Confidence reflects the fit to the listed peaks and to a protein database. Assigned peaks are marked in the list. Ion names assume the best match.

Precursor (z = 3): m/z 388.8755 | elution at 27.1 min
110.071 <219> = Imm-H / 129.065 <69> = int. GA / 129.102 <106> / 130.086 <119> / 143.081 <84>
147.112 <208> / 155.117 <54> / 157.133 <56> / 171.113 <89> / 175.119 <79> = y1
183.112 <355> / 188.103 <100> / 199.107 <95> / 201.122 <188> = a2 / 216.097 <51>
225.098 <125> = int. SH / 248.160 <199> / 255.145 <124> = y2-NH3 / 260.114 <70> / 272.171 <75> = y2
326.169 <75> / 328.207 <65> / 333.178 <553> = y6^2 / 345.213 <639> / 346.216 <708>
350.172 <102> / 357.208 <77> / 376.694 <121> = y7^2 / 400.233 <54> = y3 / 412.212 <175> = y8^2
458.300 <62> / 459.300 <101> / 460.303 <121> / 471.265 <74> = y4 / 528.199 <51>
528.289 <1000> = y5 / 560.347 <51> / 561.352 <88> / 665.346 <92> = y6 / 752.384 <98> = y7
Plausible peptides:
1. EVLASHGAQPR [0.99]
Modifications: none
Elemental formula: C49H81N17O16
Precursor error: -0.0 ppm
Protein: Putative S-adenosyl-L-methionine-dependent methyltransferase Rv0281 (Rv0281, P9WFI9)
Neutral mass: 1163.605 Da

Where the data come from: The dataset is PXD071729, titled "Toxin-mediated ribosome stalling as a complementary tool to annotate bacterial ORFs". Sample: Mycobacterium tuberculosis H37Rv. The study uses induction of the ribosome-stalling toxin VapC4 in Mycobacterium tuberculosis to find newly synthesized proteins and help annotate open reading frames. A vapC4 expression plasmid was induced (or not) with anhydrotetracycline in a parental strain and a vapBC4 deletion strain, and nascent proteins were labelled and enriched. The proteins had been digested by trypsin. What were the spectra measured on? Orbitrap Eclipse.